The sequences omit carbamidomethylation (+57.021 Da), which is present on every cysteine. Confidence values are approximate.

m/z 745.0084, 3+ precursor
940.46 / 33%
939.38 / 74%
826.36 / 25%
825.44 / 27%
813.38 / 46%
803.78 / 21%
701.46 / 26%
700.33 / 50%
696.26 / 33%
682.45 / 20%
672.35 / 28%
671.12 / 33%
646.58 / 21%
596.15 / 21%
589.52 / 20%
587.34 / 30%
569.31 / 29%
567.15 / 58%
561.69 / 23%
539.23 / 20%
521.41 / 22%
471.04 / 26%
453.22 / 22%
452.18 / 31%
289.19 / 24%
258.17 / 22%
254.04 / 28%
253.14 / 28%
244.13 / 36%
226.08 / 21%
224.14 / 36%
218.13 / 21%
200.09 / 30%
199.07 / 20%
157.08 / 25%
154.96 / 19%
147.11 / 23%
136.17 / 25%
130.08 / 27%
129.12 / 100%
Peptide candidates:
#1 AKEEELINS(+79.97)SINEEDYAAK - possible
#2 AKEEELINSS(+79.97)INEEDYAAK - possible
From protein: Suppressor of mar1-1 protein (SUM1, P46676) | Position in protein: 850-868 | Species: Saccharomyces cerevisiae | Measured neutral mass: 2232.003 Da
What each peak is under the best match: 147.11 (y1), 218.13 (y2), 289.19 (y3), 452.18 (y4), 567.15 (y5), 696.26 (y6), 939.38 (y8), 200.09 (b2), 587.34 (b5), 700.33 (b6), 813.38 (b7), 129.12 (y1-H2O), 569.31 (b5-H2O), 539.23 (b9-NH3^2+ or b9-H2O^2+), 825.44 (y7 or b14-NH3^2+), 136.17 (immonium Y), 701.46 (b6 M+1), 940.46 (y8 M+1)

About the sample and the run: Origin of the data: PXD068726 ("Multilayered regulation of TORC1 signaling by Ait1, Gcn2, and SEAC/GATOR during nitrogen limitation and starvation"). Source organism: Saccharomyces cerevisiae. For digestion, trypsin was used. Instrument of acquisition: Orbitrap Fusion Lumos. Fragments were measured at unit resolution, so match them within 0.5 m/z.